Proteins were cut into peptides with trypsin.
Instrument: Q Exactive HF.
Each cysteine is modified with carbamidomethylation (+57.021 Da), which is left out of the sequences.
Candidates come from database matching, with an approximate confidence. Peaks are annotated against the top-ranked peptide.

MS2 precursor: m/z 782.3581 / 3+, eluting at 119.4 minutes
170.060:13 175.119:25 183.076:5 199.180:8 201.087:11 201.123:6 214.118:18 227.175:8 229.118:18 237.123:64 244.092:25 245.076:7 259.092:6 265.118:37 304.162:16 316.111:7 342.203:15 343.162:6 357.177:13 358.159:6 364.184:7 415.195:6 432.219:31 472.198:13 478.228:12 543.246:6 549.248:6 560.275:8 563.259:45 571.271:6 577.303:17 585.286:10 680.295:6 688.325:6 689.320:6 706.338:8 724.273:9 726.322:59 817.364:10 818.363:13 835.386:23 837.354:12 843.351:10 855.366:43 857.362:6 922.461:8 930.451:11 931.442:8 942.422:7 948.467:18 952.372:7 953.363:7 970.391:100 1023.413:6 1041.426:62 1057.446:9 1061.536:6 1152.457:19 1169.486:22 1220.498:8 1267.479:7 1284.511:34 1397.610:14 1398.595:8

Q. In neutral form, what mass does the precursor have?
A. The calculation (m/z − 1.00728) × 3 returns 2344.052 Da.

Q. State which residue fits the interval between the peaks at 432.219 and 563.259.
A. The spacing comes out at 131.040. That corresponds to methionine (M), residue mass 131.040.

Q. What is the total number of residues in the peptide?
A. It contains 19 residues.

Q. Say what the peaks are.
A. {"y1": 175.119, "int. IL-CO": 199.180, "int. VE-CO": 201.123, "int. VN": 214.118, "int. IL": 227.175, "int. VE": 229.118, "a2": 237.123, "int. DQ": 244.092, "int. DE": 245.076, "int. EE": 259.092, "b2": 265.118, "y2": 304.162, "int. ADE": 316.111, "int. ILD": 342.203, "int. NVE": 343.162, "int. LDQ": 357.177, "int. VEE": 358.159, "b3": 364.184, "y3-NH3": 415.195, "y3": 432.219, "b4": 478.228, "b5-NH3": 560.275, "y4": 563.259, "b5": 577.303, "b6-H2O": 688.325, "b6-NH3": 689.320, "b6": 706.338, "y5": 726.322, "b7-H2O": 817.364, "b7-NH3": 818.363, "b7": 835.386, "y6-H2O": 837.354, "y6": 855.366, "b8-H2O": 930.451, "b8-NH3": 931.442, "b8": 948.467, "y7-H2O": 952.372, "y7-NH3": 953.363, "y7": 970.391, "y8-H2O": 1023.413, "y8": 1041.426, "y9-NH3": 1152.457, "y9": 1169.486, "y10-NH3": 1267.479, "y10": 1284.511, "y11": 1397.610}

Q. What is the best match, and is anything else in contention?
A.
  TYVNVEEILDQADEYMQER: 99%

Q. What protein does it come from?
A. Spore photoproduct lyase (BATR1942_04730, A0ABM5LVC8), residues 112 to 130.

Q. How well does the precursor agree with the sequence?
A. Calc. m/z 782.3582, error -0.2 ppm.

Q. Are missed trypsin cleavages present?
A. Missed cleavages: none.